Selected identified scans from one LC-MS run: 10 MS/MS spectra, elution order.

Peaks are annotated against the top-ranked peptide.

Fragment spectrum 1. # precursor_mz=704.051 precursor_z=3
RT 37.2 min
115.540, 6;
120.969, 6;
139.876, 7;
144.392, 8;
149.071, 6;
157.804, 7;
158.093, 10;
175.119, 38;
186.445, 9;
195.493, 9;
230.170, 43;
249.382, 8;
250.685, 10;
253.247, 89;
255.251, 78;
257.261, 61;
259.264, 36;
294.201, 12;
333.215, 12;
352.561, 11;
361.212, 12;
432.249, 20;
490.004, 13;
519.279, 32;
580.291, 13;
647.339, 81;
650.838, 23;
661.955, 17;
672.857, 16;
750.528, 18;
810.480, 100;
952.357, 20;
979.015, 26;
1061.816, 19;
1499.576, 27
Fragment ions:
175.119	y1
810.480	y7
361.212	b1
432.249	b2
519.279	b3
647.339	b4
650.838	b10^2
158.093	y1-17
333.215	a1
230.170	whole tag
Best candidate: [TMT6plex]-MASQPTNNARPPTVQIR
Estimated confidence: 90%

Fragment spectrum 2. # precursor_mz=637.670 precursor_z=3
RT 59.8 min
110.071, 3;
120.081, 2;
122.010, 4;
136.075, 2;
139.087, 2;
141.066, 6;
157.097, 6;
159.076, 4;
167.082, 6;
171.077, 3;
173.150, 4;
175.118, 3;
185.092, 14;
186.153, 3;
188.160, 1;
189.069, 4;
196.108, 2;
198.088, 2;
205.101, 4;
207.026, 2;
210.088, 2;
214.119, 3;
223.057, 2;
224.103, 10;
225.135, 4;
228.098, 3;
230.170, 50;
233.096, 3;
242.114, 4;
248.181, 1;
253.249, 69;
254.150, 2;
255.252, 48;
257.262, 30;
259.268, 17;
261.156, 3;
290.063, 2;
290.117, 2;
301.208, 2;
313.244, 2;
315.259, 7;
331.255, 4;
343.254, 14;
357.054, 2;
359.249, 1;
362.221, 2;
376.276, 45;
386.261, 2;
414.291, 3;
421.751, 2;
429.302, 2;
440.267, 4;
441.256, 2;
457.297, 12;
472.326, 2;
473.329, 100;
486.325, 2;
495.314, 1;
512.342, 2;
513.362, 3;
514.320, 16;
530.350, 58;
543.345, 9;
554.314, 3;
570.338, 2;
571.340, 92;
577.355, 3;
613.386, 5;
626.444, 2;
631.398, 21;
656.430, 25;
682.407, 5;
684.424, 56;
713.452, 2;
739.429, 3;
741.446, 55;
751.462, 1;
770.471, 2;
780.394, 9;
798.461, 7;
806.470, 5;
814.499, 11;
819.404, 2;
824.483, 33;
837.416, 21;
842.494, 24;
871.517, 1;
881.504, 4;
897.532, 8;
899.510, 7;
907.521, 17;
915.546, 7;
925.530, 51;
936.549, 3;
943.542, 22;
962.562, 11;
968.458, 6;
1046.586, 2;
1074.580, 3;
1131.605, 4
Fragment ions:
376.276	y1
473.329	y2
530.350	y3
631.398	y4
780.394	y5
837.416	y6
968.458	y7
343.254	b1
457.297	b2
514.320	b3
571.340	b4
684.424	b5
741.446	b6
842.494	b7
943.542	b8
1074.580	b9
1131.605	b10
359.249	y1-17
512.342	y3-18
613.386	y4-18
819.404	y6-18
440.267	b2-17
554.314	b4-17
824.483	b7-18
925.530	b8-18
315.259	a1
429.302	a2
486.325	a3
543.345	a4
656.430	a5
713.452	a6
814.499	a7
915.546	a8
1046.586	a9
141.066	GT-18 internal
159.076	GT internal
189.069	MG internal
205.101	TM-28 internal
207.026	GC[+45.9877] internal
233.096	TM internal
290.117	TMG internal
230.170	whole tag
Best candidate: [+229.1629]-LNGGLGTTMGC[+45.9877]TGPK[+229.1629]
Estimated confidence: 90%

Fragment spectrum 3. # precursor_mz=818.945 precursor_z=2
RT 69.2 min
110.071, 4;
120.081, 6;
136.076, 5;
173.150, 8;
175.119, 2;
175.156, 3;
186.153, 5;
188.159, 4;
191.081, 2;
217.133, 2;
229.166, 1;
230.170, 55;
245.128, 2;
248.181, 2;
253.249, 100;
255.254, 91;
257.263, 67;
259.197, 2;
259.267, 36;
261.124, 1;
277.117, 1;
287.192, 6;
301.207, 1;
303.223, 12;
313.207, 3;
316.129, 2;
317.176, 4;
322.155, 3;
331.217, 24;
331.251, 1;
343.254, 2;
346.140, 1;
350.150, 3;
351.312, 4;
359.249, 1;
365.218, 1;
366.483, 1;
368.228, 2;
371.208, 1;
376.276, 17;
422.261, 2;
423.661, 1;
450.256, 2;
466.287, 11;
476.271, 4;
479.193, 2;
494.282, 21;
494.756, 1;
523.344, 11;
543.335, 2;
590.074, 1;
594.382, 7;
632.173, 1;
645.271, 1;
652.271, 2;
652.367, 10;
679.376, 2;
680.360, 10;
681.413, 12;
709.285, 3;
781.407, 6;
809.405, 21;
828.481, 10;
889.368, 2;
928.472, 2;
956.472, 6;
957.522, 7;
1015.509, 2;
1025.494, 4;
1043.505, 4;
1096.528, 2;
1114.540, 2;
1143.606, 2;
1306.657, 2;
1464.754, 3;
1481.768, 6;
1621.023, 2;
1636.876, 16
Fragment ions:
376.276	y1
523.344	y2
594.382	y3
681.413	y4
828.481	y5
957.522	y6
1143.606	y7
1306.657	y8
331.217	b1
494.282	b2
680.360	b3
809.405	b4
956.472	b5
1043.505	b6
1114.540	b7
359.249	y1-17
476.271	b2-18
1025.494	b6-18
1096.528	b7-18
303.223	a1
466.287	a2
652.367	a3
781.407	a4
928.472	a5
1015.509	a6
1636.876	precursor
479.193	YWE internal
120.081	immonium F
136.076	immonium Y
230.170	whole tag
Best candidate: [TMT6plex]-TYWEFSAFK[TMT6plex]
Estimated confidence: 99%

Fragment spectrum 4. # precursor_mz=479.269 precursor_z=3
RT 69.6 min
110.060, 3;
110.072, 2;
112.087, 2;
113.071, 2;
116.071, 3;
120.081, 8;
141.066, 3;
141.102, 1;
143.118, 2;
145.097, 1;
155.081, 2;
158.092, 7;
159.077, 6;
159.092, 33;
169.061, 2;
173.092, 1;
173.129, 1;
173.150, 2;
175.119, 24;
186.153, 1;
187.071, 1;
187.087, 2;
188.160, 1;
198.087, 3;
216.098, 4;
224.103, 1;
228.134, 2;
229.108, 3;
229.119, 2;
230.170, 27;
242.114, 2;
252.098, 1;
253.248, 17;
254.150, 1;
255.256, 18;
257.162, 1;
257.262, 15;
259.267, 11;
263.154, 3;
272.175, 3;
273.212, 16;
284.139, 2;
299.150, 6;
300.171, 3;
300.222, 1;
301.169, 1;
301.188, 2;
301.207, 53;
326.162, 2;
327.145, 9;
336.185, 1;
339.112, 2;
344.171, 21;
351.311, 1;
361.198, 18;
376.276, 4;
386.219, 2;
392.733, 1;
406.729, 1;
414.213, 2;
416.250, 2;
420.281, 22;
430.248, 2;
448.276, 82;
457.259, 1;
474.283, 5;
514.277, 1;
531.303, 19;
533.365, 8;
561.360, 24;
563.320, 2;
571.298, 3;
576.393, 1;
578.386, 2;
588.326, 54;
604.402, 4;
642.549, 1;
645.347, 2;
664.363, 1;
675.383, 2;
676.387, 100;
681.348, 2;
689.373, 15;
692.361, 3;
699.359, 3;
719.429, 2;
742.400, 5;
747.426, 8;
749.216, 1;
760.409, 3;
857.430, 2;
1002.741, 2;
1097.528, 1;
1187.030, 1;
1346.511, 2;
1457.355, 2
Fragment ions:
175.119	y1
361.198	y2
474.283	y3
531.303	y4
588.326	y5
689.373	y6
760.409	y7
301.207	b1
448.276	b2
561.360	b3
676.387	b4
747.426	b5
158.092	y1-17
344.171	y2-17
457.259	y3-17
514.277	y4-17
571.298	y5-17
336.185	y6-18^2
742.400	y7-18
857.430	y8-18
273.212	a1
420.281	a2
533.365	a3
719.429	a5
141.066	TG-18 internal
145.097	AT-28 internal
155.081	AT-18 internal
159.077	TG internal
173.092	AT internal
187.071	DA internal
198.087	TGG-18 internal
216.098	TGG internal
228.134	GGL internal
229.119	LD internal
272.175	LW-28 internal
300.171	LW internal
414.213	GGLW internal
112.087	immonium R-17
120.081	immonium F
159.092	immonium W
230.170	whole tag
Best candidate: [TMT6plex]-AFLDATGGLWR
Estimated confidence: 99%

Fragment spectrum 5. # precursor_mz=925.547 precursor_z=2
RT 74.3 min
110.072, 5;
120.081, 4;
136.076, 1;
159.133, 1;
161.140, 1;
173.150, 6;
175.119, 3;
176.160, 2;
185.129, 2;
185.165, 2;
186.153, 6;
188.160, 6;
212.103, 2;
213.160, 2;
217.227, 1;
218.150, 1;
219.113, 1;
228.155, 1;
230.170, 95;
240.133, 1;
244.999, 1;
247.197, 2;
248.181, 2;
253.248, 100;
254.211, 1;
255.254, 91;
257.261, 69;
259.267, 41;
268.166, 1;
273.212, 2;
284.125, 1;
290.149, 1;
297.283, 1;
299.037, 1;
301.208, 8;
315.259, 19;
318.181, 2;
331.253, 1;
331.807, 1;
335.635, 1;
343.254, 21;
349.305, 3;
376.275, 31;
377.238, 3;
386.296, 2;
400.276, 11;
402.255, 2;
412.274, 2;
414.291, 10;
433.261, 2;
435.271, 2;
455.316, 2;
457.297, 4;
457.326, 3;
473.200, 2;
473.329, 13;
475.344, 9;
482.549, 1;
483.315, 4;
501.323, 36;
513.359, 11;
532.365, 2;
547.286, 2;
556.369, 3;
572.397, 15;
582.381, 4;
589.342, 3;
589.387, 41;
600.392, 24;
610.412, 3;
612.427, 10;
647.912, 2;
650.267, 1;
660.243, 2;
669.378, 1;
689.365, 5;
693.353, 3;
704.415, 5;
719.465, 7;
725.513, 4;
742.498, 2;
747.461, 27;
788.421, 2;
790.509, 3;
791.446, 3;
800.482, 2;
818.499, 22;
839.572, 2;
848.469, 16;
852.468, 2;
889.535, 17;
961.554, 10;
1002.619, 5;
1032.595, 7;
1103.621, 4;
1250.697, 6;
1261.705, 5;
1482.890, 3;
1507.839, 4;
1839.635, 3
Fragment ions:
376.275	y1
475.344	y2
532.365	y3
589.387	y4
704.415	y5
791.446	y6
848.469	y7
961.554	y8
1032.595	y9
1103.621	y10
1250.697	y11
1507.839	y14
343.254	b1
400.276	b2
501.323	b3
600.392	b4
747.461	b5
818.499	b6
889.535	b7
1002.619	b8
1261.705	b11
483.315	b3-18
582.381	b4-18
800.482	b6-18
315.259	a1
473.329	a3
572.397	a4
719.465	a5
290.149	FAA internal
318.181	VFA internal
120.081	immonium F
230.170	whole tag
Best candidate: [TMT6plex]-IGTVFAALGSDGGVK[TMT6plex]
Estimated confidence: 99%

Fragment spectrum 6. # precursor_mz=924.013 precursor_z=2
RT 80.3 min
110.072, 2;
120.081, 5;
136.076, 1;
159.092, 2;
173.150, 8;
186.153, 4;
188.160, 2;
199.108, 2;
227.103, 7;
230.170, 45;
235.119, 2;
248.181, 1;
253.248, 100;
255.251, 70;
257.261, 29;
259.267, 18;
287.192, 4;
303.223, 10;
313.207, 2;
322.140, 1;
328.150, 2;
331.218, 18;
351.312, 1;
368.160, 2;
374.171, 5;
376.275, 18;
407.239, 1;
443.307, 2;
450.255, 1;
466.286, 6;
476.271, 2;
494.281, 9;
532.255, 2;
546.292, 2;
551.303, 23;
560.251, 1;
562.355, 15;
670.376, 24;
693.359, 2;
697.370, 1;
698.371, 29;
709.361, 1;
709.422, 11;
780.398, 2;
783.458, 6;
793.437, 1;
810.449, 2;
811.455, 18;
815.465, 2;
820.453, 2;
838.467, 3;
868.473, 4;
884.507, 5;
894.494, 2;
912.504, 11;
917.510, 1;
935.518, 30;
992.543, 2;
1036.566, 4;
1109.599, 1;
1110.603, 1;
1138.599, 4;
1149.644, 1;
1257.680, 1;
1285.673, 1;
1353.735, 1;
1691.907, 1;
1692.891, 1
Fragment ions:
376.275	y1
562.355	y2
709.422	y3
838.467	y4
935.518	y5
1036.566	y6
1149.644	y7
1353.735	y9
331.218	b1
494.281	b2
551.303	b3
698.371	b4
811.455	b5
912.504	b6
1138.599	b8
1285.673	b9
820.453	y4-18
917.510	y5-18
476.271	b2-18
793.437	b5-18
894.494	b6-18
303.223	a1
466.286	a2
670.376	a4
783.458	a5
884.507	a6
1110.603	a8
328.150	TPE internal
368.160	YGF internal
374.171	PEF internal
560.251	PEFW internal
120.081	immonium F
136.076	immonium Y
159.092	immonium W
230.170	whole tag
Best candidate: [TMT6plex]-TYGFLTPEFWK[TMT6plex]
Estimated confidence: 99%

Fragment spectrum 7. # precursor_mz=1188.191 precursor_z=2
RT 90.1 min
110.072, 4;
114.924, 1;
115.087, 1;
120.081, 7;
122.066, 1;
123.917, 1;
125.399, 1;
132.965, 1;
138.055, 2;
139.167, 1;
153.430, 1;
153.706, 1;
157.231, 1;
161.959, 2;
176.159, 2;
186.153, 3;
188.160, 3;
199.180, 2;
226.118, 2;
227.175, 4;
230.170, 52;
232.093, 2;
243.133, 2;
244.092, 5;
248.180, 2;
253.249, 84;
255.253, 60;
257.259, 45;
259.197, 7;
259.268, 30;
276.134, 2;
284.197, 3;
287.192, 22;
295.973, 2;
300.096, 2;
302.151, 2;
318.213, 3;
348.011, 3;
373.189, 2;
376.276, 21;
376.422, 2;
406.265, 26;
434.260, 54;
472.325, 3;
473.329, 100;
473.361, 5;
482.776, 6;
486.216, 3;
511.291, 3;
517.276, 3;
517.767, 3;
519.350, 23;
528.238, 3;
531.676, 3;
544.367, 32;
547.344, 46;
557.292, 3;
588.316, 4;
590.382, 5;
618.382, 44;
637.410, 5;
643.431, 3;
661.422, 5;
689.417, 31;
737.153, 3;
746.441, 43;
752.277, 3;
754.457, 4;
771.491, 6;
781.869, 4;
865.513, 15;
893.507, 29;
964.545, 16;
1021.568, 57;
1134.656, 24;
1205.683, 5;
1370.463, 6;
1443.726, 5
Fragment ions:
376.276	y1
473.329	y2
544.367	y3
643.431	y4
771.491	y5
287.192	b1
434.260	b2
547.344	b3
618.382	b4
689.417	b5
746.441	b6
893.507	b7
964.545	b8
1021.568	b9
1134.656	b10
259.197	a1
406.265	a2
519.350	a3
590.382	a4
661.422	a5
865.513	a7
199.180	II-28 internal
227.175	II internal
243.133	LE internal
244.092	DQ internal
276.134	AGF internal
284.197	GII internal
486.216	LEDQ internal
120.081	immonium F
230.170	whole tag
Best candidate: [TMT6plex]-GFIAAGFAGIILEDQVAPK[TMT6plex]
Estimated confidence: 99%

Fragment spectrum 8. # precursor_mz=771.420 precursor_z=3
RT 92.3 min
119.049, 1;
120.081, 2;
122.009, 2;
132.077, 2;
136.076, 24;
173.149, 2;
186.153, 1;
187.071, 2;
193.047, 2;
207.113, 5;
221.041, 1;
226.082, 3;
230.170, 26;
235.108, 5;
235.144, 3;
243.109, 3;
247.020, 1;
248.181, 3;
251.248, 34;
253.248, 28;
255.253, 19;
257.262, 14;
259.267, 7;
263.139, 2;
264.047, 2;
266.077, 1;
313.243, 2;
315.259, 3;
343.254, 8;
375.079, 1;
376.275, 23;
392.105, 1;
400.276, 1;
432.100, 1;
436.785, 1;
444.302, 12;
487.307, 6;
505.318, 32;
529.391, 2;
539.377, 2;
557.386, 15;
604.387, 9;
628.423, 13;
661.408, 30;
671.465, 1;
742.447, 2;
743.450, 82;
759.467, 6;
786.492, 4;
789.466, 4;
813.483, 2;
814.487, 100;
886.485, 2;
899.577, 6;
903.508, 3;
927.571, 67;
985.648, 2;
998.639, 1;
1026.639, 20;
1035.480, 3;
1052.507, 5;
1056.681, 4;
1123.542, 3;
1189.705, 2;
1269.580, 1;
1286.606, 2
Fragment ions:
376.275	y1
505.318	y2
604.387	y3
661.408	y4
789.466	y5
903.508	y6
1052.507	y7
1123.542	y8
1286.606	y9
343.254	b1
444.302	b2
557.386	b3
628.423	b4
743.450	b5
814.487	b6
927.571	b7
1026.639	b8
1189.705	b9
487.307	y2-18
886.485	y6-17
1035.480	y7-17
1269.580	y9-17
539.377	b3-18
315.259	a1
529.391	a3
786.492	a6
899.577	a7
998.639	a8
187.071	AD internal
193.047	AC[+45.9877]-28 internal
207.113	YA-28 internal
221.041	AC[+45.9877] internal
235.108	YA internal
235.144	VY-28 internal
243.109	NQ internal
263.139	VY internal
264.047	C[+45.9877]N internal
392.105	C[+45.9877]NQ internal
136.076	immonium Y
230.170	whole tag
Best candidate: [+229.1629]-LTLADALVYAC[+45.9877]NQGVEK[+229.1629]
Estimated confidence: 90%

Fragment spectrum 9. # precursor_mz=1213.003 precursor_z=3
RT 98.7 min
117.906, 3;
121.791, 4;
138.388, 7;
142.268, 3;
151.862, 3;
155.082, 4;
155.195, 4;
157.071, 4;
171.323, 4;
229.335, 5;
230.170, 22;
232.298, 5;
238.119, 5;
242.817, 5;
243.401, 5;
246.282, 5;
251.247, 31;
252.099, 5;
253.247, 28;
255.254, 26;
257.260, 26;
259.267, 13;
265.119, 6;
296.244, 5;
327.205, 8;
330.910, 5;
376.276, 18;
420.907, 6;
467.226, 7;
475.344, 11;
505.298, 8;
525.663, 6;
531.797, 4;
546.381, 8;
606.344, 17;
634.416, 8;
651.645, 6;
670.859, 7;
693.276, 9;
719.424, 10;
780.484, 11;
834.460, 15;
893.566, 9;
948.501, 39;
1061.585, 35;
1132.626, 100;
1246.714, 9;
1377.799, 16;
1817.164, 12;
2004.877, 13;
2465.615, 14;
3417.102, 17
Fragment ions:
376.276	y1
475.344	y2
546.381	y3
780.484	y5
893.566	y6
1377.799	y12
505.298	b3
606.344	b4
719.424	b5
834.460	b6
948.501	b7
1061.585	b8
1132.626	b9
155.082	PG internal
327.205	LVN internal
230.170	whole tag
Best candidate: [TMT6plex]-GFATIDNLALVNVEGTGMAGVPGTASAIFSAVK[TMT6plex]
Estimated confidence: 90%

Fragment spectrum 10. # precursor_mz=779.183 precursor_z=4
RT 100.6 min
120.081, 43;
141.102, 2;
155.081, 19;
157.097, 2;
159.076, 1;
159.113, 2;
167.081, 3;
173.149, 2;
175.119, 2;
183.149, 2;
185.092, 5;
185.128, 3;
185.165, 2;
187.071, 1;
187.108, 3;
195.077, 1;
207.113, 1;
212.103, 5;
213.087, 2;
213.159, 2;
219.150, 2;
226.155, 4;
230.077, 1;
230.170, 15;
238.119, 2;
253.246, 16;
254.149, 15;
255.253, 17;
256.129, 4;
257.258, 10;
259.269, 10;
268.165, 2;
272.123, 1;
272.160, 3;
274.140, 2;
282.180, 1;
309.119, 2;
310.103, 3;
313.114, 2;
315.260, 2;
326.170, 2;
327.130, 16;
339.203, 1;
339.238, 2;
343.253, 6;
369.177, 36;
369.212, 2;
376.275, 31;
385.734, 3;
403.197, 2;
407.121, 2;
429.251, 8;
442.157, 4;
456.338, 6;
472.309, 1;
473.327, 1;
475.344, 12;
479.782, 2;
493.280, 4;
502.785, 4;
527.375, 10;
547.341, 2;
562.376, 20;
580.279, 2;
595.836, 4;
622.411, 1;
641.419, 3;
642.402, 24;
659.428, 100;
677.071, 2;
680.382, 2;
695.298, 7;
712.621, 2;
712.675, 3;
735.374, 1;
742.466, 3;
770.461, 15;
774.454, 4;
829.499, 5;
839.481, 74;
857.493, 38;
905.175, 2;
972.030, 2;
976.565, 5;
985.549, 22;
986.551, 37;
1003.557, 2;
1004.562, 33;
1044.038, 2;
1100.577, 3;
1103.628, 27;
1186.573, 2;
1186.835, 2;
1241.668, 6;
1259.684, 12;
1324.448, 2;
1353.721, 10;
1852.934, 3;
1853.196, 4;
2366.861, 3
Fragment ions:
376.275	y1
475.344	y2
562.376	y3
659.428	y4
774.454	y5
985.549	y7
493.280	y7^2
1100.577	y8
1353.721	y11
343.253	b1
456.338	b2
527.375	b3
642.402	b4
770.461	b5
857.493	b6
1004.562	b7
1103.628	b8
641.419	y4-18
839.481	b6-18
986.551	b7-18
1259.684	b10-18
315.260	a1
742.466	a5
829.499	a6
976.565	a7
155.081	PG internal
157.097	GV internal
159.076	AS internal
159.113	VS-28 internal
167.081	PS-18 internal
185.092	PS internal
185.128	LA internal
185.165	VL-28 internal
187.071	AD internal
187.108	VS internal
212.103	PN internal
213.087	DP internal
213.159	VL internal
230.077	ND internal
254.149	PGV internal
256.129	VSS-18 internal
268.165	LPG internal
272.123	GVD internal
272.160	LAS internal
274.140	VSS internal
327.130	DPN internal
369.177	PGVD internal
369.212	ASLP internal
442.157	DPND internal
120.081	immonium F
230.170	whole tag
Best candidate: [TMT6plex]-LLADQSFVSSVLASLPGVDPNDPSVK[TMT6plex]
Estimated confidence: 99%

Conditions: Sample species: Lathyrus oleraceus subsp. oleraceus. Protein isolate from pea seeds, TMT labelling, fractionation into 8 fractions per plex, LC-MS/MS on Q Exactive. The protease here was trypsin. MS used: Q Exactive.